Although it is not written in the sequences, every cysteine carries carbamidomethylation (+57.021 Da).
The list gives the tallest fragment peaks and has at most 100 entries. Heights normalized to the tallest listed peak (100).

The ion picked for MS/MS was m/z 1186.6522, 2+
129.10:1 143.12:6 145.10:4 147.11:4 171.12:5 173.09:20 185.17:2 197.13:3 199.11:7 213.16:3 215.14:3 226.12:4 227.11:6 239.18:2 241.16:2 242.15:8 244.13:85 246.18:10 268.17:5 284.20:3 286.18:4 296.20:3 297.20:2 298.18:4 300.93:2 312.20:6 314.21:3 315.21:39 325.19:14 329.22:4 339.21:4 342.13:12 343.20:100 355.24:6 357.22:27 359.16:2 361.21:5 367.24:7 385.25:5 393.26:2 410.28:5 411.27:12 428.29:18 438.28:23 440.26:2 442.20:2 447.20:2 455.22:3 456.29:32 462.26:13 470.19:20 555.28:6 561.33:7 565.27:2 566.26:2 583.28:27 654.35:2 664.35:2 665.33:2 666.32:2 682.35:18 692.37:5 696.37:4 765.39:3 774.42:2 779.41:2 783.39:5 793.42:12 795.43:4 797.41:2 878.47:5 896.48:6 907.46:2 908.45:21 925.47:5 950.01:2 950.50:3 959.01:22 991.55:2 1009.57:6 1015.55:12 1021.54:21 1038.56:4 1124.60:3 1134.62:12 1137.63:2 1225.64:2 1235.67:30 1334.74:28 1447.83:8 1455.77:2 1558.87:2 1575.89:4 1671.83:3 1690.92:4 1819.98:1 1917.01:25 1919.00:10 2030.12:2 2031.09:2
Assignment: TAAVLPEDQIVTLIDTMVTDVK, high, 99%
Mods: none | Formula: C104H178N24O36S | Calculated mass: 2371.2556 Da | Precursor mass error: +14.4 ppm | Explained intensity: 81% | Bonds covered: 20 of 21
Fragment assignments:
mz,ion
129.10,y1-H2O
143.12,AV-CO internal
145.10,a2
147.11,y1
171.12,AV internal
173.09,b2
185.17,VL-CO internal
197.13,TL-H2O internal
199.11,PE-CO internal
213.16,VL internal
215.14,TL internal
226.12,b3-H2O
227.11,PE internal
242.15,QI internal
244.13,b3
246.18,y2
284.20,AVL internal
296.20,IVT-H2O internal
314.21,IVT internal
315.21,a4
325.19,b4-H2O
342.13,PED internal
343.20,b4
355.24,AAVL internal
361.21,y3
428.29,a5
438.28,b5-H2O
447.20,DTMV internal
455.22,LPED internal
456.29,b5
462.26,y4
470.19,PEDQ internal
561.33,y5
583.28,PEDQI internal
682.35,PEDQIV internal
692.37,y6
779.41,b8-H2O
793.42,y7
797.41,b8
907.46,b9-H2O
908.45,y8
925.47,b9
950.01,y17-H2O++
950.50,y17-NH3++
959.01,y17++
1015.55,y18++
1021.54,y9
1038.56,b10
1134.62,y10
1137.63,b11
1235.67,y11
1334.74,y12
1447.83,y13
1558.87,y14-NH3
1575.89,y14
1690.92,y15
1819.98,y16
1917.01,y17

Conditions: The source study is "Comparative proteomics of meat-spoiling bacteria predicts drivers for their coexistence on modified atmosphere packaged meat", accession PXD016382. Sample details: material: bacterial cells; medium: meat simulation medium; time: exponential growth phase. Proteolytic enzyme: trypsin. Acquisition: HCD on Q Exactive HF-X.